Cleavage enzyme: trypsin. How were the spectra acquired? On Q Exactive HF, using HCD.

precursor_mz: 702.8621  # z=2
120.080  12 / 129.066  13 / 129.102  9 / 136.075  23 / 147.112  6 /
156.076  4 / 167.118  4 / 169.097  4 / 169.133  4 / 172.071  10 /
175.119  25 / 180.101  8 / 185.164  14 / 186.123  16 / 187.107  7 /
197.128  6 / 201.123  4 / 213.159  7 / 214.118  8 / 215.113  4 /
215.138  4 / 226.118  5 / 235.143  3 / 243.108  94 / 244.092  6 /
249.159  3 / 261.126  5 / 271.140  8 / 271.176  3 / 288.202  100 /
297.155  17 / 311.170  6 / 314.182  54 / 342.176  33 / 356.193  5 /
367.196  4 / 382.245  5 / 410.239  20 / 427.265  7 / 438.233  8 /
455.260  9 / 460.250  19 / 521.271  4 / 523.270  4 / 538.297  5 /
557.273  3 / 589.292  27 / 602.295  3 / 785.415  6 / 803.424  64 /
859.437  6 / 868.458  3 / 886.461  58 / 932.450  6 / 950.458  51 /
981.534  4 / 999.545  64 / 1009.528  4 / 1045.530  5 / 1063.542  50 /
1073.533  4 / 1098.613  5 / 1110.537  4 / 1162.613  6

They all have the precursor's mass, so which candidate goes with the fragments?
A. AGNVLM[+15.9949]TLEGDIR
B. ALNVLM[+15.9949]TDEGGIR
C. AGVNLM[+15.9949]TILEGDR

Answer: A
Counting the matched b and y ions gives 13 for A, 2 for B and 9 for C.

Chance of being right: 99%
Fragment annotation: 129.066: b2, 172.071: int(GN), 175.119: y1, 185.164: int(VL-CO), 186.123: int(NV-CO), 197.128: int(TL-H2O), 213.159: int(VL), 214.118: int(NV), 215.113: a3, 215.138: int(TL), 243.108: b3, 261.126: int(LM[+15.9949]), 271.140: int(GNV), 271.176: y2-NH3, 288.202: y2, 314.182: a4, 342.176: b4, 427.265: a5, 438.233: b5-NH3, 455.260: b5, 460.250: y4, 523.270: y9-H2O++, 538.297: b6-CH4SO, 589.292: y5, 602.295: b6, 785.415: y7-H2O, 803.424: y7, 886.461: y8-CH4SO, 932.450: y8-H2O, 950.458: y8, 999.545: y9-CH4SO, 1045.530: y9-H2O, 1063.542: y9, 1098.613: y10-CH4SO, 1162.613: y10